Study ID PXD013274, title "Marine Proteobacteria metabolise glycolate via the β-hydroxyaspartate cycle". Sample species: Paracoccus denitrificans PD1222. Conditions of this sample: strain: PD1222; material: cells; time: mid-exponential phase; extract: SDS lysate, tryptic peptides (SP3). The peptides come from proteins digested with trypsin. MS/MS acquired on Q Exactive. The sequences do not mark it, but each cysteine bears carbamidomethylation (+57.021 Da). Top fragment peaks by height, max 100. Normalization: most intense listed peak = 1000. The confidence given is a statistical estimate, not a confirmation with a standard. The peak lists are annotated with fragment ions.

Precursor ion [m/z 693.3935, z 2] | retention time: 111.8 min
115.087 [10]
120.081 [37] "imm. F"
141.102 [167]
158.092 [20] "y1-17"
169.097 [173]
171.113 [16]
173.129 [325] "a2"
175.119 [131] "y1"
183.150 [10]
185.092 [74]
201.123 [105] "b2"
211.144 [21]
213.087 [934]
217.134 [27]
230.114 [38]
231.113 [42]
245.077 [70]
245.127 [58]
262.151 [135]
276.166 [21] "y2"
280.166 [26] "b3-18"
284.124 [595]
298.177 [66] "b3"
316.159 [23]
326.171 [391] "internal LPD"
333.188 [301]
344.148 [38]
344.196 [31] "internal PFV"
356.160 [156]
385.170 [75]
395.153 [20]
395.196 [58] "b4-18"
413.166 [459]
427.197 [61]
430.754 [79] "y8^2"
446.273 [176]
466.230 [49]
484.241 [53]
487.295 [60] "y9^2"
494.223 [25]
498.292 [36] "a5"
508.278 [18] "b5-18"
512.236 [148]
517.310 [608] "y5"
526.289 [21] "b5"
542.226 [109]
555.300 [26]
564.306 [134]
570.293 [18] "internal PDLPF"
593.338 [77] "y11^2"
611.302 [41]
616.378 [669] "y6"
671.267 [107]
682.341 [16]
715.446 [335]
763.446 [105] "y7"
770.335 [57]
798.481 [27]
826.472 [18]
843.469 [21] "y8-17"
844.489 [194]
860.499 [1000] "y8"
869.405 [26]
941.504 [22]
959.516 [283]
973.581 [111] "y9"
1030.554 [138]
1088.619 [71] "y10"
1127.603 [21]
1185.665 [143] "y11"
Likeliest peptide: SLPDLPFVGAITR (confidence 98%)
Theoretical neutral mass: 1384.7715 Da
Explained intensity: 44%
Protein match: ADP/GDP-polyphosphate phosphotransferase (Pden_4500, A1BAM0)
Protein positions: 17-29
Species: Paracoccus denitrificans
Observed mass: 1384.772 Da